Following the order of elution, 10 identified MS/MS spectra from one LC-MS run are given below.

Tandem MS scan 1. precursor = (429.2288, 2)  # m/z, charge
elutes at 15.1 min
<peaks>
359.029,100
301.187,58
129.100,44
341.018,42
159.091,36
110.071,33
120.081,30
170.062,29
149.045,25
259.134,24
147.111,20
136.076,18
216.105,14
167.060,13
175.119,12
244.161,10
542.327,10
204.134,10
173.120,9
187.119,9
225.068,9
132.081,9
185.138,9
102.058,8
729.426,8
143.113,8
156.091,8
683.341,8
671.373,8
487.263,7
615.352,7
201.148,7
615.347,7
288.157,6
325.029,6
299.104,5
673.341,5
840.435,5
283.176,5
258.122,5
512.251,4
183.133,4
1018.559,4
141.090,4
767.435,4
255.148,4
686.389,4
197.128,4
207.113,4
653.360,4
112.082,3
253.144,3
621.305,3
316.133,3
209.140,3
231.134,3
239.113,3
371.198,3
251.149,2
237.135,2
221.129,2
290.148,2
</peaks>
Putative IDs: {"WEAGIPGK": 0.85}
Formula: C40H60N10O11
Calculated mass: 856.4443 Da
Share of listed intensity explained: 20%
Peaks accounted for:
147.11 y1
159.09 W immonium
204.13 y2
283.18 y3-H2O
301.19 y3
316.13 b2
542.33 y6
653.36 y7-H2O
671.37 y7

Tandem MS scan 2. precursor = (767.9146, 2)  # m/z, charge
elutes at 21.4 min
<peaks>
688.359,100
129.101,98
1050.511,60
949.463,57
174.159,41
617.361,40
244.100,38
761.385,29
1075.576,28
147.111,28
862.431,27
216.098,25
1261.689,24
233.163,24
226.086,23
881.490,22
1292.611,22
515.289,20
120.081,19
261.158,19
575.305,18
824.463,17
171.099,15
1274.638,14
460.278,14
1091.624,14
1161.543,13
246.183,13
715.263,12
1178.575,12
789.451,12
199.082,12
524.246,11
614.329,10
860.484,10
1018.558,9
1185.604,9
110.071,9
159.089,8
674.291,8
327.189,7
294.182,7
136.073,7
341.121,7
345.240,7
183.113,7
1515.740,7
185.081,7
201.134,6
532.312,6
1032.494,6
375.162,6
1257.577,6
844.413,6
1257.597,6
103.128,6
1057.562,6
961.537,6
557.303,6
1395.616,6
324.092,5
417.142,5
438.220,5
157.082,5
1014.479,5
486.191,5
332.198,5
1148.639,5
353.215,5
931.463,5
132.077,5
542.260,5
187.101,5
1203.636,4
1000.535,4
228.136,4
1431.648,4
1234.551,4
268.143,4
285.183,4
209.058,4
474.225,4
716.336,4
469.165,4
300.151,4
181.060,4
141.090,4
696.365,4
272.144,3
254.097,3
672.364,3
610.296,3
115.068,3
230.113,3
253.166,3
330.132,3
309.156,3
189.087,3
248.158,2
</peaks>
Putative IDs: {"FLAQGGTAVGTGLNTK": 0.99}
Formula: C67H111N19O22
Calculated mass: 1533.8151 Da
Share of listed intensity explained: 25%
Peaks accounted for:
120.08 F immonium
129.10 y1-H2O
147.11 y1
233.16 a2
248.16 y2
261.16 b2
332.20 b3
515.29 y5-NH3
532.31 y5
672.36 y7-H2O
789.45 y8
860.48 y9
961.54 y10
1000.54 y11-H2O
1018.56 y11
1057.56 y12-H2O
1075.58 y12
1185.60 y13-H2O
1203.64 y13

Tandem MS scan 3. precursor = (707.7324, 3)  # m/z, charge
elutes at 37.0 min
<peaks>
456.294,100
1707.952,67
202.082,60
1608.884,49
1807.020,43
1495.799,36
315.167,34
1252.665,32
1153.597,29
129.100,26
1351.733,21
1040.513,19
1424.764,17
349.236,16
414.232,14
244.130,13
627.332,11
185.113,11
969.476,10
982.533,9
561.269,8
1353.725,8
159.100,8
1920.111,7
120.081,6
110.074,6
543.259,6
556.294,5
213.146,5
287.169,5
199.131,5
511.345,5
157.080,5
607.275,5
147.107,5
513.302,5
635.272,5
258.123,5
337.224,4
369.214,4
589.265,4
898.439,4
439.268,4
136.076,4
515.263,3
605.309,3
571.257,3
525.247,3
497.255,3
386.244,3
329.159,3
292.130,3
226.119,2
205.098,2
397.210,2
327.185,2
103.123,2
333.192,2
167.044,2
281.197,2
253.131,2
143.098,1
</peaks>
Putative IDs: {"SNIVVIAATNRPNSIDPALR": 0.99}
Formula: C91H157N29O29
Calculated mass: 2120.1702 Da
Share of listed intensity explained: 60%
Peaks accounted for:
202.08 b2
226.12 int AAT-H2O
244.13 int AAT
287.17 a3
315.17 b3
397.21 b4-NH3
414.23 b4
439.27 y4-NH3
456.29 y4
513.30 b5
982.53 y9
1353.73 y12
1424.76 y13
1495.80 y14
1608.88 y15
1707.95 y16
1807.02 y17
1920.11 y18

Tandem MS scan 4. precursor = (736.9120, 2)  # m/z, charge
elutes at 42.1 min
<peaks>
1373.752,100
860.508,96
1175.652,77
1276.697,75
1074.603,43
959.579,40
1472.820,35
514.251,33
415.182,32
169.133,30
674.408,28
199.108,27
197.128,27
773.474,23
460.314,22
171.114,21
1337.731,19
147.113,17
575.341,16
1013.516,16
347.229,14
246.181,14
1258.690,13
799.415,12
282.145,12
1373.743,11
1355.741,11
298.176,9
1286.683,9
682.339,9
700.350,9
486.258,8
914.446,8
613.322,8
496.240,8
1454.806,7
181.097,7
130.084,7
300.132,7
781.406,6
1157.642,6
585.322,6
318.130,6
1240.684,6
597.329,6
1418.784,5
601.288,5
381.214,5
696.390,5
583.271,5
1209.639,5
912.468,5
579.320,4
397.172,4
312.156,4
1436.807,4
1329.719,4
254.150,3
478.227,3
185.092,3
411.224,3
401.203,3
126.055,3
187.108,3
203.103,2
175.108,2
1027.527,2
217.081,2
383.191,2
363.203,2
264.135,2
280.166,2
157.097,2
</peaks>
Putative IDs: {"VPTTDVSVVDLTVK": 0.99}
Formula: C65H113N15O23
Calculated mass: 1471.8134 Da
Share of listed intensity explained: 86%
Peaks accounted for:
130.08 y1-NH3
147.11 y1
169.13 a2
171.11 int PT-CO
175.11 int TT-CO
181.10 int PT-H2O
185.09 int TT-H2O
187.11 int VS
197.13 b2
199.11 int PT
203.10 int TT
217.08 int TD
246.18 y2
280.17 b3-H2O
298.18 b3
318.13 int TTD
347.23 y3
381.21 b4-H2O
401.20 int DVSV
415.18 int PTTD
460.31 y4
486.26 a5
496.24 b5-H2O
514.25 b5
575.34 y5
579.32 y11-H2O++
585.32 a6
613.32 b6
674.41 y6
682.34 b7-H2O
700.35 b7
773.47 y7
781.41 b8-H2O
799.42 b8
860.51 y8
959.58 y9
1013.52 b10
1074.60 y10
1157.64 y11-H2O
1175.65 y11
1209.64 b12-H2O
1258.69 y12-H2O
1276.70 y12
1355.74 y13-H2O
1373.75 y13
1472.82 prec

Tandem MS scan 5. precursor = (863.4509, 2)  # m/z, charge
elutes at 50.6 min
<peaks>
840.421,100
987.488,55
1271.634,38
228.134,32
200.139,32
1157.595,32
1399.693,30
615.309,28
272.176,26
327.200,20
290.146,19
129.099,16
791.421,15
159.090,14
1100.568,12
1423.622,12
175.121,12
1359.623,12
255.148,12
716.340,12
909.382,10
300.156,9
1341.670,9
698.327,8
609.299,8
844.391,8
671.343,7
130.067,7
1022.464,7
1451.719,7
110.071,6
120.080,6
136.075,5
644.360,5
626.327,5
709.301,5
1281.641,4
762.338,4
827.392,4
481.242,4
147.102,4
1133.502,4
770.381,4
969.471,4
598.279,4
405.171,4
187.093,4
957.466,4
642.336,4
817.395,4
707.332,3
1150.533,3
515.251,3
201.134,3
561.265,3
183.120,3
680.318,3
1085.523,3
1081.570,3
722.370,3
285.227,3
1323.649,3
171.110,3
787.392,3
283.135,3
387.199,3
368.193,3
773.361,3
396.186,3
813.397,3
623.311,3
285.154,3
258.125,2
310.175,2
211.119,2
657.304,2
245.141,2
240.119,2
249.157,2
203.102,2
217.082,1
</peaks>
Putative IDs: {"NLVQNGLFPQPLDDR": 0.99}
Formula: C76H120N22O24
Calculated mass: 1724.8846 Da
Share of listed intensity explained: 57%
Peaks accounted for:
120.08 F immonium
175.12 y1
200.14 a2
228.13 b2
285.15 int NGL
290.15 y2
310.18 b3-NH3
327.20 b3
405.17 y3
598.28 y5-NH3
609.30 b6-NH3
615.31 y5
626.33 b6
840.42 y7
969.47 y8-H2O
987.49 y8
1100.57 y9
1157.60 y10
1271.63 y11
1399.69 y12

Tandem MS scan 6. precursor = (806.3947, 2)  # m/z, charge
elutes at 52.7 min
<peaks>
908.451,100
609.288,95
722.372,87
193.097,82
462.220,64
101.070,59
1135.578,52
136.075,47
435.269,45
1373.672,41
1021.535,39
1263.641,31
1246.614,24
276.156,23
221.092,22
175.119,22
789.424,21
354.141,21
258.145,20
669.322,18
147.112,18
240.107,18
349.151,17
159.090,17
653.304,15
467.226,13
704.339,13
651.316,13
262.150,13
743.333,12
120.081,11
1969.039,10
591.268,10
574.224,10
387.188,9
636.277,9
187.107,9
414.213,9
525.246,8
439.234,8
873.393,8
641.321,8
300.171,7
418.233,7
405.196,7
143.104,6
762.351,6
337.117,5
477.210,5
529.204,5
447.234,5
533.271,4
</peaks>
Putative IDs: {"GYQQNLWLFGEEK": 0.99}
Formula: C75H106N18O22
Calculated mass: 1610.7729 Da
Share of listed intensity explained: 71%
Peaks accounted for:
101.07 Q immonium
120.08 F immonium
136.08 Y immonium
147.11 y1
159.09 W immonium
193.10 a2
221.09 b2
258.15 y2-H2O
276.16 y2
300.17 int LW
349.15 b3
387.19 y3-H2O
405.20 y3
414.21 int NLW
462.22 y4
477.21 b4
574.22 b5-NH3
609.29 y5
704.34 b6
722.37 y6
873.39 b7-NH3
908.45 y7
1021.54 y8
1135.58 y9
1246.61 y10-NH3
1263.64 y10

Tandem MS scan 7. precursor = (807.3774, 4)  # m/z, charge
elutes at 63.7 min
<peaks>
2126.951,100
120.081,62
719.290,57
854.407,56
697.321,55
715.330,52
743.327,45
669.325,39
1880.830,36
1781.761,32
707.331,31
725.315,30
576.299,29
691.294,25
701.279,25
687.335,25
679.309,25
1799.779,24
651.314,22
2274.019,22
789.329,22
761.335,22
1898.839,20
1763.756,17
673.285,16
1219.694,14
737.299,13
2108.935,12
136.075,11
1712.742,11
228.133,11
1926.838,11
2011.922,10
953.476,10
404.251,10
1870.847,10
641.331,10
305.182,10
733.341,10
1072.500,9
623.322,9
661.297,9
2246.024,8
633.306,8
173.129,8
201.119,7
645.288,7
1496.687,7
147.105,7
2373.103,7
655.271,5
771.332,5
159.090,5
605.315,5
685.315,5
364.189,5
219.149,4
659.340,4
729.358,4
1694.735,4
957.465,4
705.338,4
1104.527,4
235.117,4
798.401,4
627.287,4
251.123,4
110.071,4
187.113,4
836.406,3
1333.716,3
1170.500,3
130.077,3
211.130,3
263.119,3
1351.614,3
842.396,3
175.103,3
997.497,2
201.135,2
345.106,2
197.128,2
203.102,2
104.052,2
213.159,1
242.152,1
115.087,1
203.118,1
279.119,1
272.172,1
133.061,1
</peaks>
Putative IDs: {"TVYVEHDIDGTHEDTSVLDFVFMGDVGTK": 0.99}
Formula: C142H212N34O50S
Calculated mass: 3225.4812 Da
Share of listed intensity explained: 42%
Peaks accounted for:
104.05 M immonium
110.07 H immonium
120.08 F immonium
136.08 Y immonium
173.13 a2
213.16 int VL
251.12 int FM-CO
279.12 int FM
305.18 y3
364.19 b3
404.25 y4
576.30 y6
729.36 b6
854.41 y8
953.48 y9
957.47 b8
1072.50 b9
1694.74 b15-H2O
1712.74 b15
1781.76 b16-H2O
1799.78 b16
1870.85 a17
1880.83 b17-H2O
1898.84 b17
2011.92 b18
2108.94 b19-H2O
2126.95 b19
2246.02 a20
2274.02 b20
2373.10 b21

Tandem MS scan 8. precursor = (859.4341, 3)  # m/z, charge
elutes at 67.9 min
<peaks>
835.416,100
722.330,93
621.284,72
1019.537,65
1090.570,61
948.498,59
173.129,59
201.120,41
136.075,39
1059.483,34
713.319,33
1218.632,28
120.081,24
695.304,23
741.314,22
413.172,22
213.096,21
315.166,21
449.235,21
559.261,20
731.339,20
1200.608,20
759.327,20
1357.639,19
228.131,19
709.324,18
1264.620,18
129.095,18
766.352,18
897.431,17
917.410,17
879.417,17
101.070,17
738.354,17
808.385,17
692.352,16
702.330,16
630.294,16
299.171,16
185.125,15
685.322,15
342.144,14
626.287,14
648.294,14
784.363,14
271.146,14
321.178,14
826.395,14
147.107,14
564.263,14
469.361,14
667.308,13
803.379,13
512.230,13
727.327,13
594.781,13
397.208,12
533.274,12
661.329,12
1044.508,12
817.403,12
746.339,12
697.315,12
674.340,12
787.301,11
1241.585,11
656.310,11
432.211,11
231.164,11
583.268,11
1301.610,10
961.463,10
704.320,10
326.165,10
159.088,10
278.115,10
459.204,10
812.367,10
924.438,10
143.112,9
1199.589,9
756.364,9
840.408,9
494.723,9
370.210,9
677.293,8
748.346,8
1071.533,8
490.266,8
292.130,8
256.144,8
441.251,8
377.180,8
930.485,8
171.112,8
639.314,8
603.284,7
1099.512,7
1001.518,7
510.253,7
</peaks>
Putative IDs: {"SINPDEAVAYGAAVQAAILTGDQSSK": 0.99}
Formula: C110H178N30O41
Calculated mass: 2575.2766 Da
Share of listed intensity explained: 46%
Peaks accounted for:
101.07 Q immonium
136.08 Y immonium
171.11 int AV
173.13 a2
292.13 int AYG
299.17 int AVQ
315.17 b3
321.18 y3
370.21 int AAVQ
432.21 y4-NH3
449.24 y4
564.26 y5
583.27 int PDEAVA
621.28 y6
704.32 y7-H2O
722.33 y7
727.33 b7
808.39 b8-H2O
817.40 y8-H2O
826.40 b8
835.42 y8
879.42 b9-H2O
897.43 b9
930.49 y9-H2O
948.50 y9
1001.52 y10-H2O
1019.54 y10
1090.57 y11
1099.51 b11-H2O
1218.63 y12
1241.59 b13-H2O

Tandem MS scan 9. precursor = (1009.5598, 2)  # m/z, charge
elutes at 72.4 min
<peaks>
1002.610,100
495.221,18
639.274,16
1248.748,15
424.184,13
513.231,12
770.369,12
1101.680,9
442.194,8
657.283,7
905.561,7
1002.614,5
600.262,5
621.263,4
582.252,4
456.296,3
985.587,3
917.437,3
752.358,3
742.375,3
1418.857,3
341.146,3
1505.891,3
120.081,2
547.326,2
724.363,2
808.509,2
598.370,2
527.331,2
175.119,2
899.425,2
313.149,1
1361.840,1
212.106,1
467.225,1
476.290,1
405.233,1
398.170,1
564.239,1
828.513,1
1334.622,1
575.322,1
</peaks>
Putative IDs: {"[-17.0265]-QTGATASGIFVPPPIAAPAIR": 0.99}
Formula: C93H148N24O26
Calculated mass: 2017.0997 Da
Share of listed intensity explained: 93%
Peaks accounted for:
120.08 F immonium
175.12 y1
313.15 a4
341.15 b4
424.18 b5-H2O
442.19 b5
456.30 y4
476.29 int PPPIA
495.22 b6-H2O
513.23 b6
527.33 y5
547.33 int PPPIAA
582.25 b7-H2O
598.37 y6
600.26 b7
639.27 b8-H2O
657.28 b8
742.38 a9
752.36 b9-H2O
770.37 b9
808.51 y8
899.43 b10-H2O
905.56 y9
917.44 b10
985.59 y10-NH3
1002.61 y10
1101.68 y11
1248.75 y12
1361.84 y13
1418.86 y14
1505.89 y15

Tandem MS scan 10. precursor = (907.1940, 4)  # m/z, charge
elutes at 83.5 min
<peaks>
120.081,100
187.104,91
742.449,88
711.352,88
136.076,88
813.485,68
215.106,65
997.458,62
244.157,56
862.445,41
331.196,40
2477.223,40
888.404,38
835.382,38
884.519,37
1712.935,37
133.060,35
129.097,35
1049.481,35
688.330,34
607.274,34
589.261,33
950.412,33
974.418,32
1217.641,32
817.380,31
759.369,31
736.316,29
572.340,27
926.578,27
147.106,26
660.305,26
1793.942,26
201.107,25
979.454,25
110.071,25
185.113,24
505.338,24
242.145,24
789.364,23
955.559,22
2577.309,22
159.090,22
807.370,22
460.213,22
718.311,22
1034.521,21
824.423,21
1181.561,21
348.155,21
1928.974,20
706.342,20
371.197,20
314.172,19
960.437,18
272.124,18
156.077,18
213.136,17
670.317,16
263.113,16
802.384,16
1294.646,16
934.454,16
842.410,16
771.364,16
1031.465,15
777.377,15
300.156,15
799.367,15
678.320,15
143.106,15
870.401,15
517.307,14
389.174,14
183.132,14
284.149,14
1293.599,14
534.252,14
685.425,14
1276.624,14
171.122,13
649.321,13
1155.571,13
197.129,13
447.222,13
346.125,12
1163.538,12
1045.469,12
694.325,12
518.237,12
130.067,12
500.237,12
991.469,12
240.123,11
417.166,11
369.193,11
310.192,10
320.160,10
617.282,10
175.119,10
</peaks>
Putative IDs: {"DVVGYTEDAVVSSDFLGDTHSTIFDAAAGIQLSPK": 0.90}
Formula: C160H245N39O57
Calculated mass: 3624.7472 Da
Share of listed intensity explained: 35%
Peaks accounted for:
110.07 H immonium
120.08 F immonium
136.08 Y immonium
187.10 a2
215.11 b2
314.17 b3
320.16 int VGY
331.20 y3
346.13 int TED
371.20 b4
447.22 int IFDA
534.25 b5
572.34 y5
685.43 y6
742.45 y7
813.49 y8
884.52 y9
950.41 b9
955.56 y10
1031.47 b10-H2O
1045.47 b20-H2O++
1049.48 b10
1217.64 y12
1928.97 y19
2577.31 y25

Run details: The protease used was trypsin.